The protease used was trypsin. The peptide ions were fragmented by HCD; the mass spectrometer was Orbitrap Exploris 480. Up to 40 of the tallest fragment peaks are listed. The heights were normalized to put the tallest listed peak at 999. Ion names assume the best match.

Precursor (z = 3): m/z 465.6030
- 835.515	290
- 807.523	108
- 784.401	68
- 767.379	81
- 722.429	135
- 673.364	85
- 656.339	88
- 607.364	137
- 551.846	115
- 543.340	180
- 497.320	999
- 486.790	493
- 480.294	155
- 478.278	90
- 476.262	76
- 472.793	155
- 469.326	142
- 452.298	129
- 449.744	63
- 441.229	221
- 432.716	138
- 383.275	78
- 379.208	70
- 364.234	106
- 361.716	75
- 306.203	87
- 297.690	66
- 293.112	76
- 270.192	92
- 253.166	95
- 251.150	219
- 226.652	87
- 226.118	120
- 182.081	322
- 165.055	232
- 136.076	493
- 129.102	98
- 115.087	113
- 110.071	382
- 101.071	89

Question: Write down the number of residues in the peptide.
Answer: The peptide is 11 residues long.

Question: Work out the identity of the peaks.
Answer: 182.08 = y1, 673.36 = y5, 449.74 = y7^2, 270.19 = b2, 383.28 = b3, 497.32 = b4, 297.69 = b5^2, 722.43 = b6, 361.72 = b6^2, 835.52 = b7, 486.79 = b8^2, 543.34 = b9^2, 607.36 = b10^2, 293.11 = y2-NH3, 656.34 = y5-NH3, 784.40 = y6-NH3, 441.23 = y7-NH3^2, 253.17 = b2-NH3, 480.29 = b4-NH3, 478.28 = b8-NH3^2, 469.33 = a4, 807.52 = a7, 226.12 = int. PQ, 251.15 = int. IH, 364.23 = int. IHL, 379.21 = int. QIH, 476.26 = int. PQIH, 101.07 = Imm-Q, 110.07 = Imm-H, 136.08 = Imm-Y

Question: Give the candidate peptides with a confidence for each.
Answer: LRLNPQIHLQY
Estimated probability: 0.99
Also possible: n/a

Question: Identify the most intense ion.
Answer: The ion observed at m/z 497.320 is b4. It represents the first 4 residues (LRLN), charge 1+.

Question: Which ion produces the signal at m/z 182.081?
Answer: At m/z 182.081 the ion is y1, which denotes the last residue (Y), charge 1+.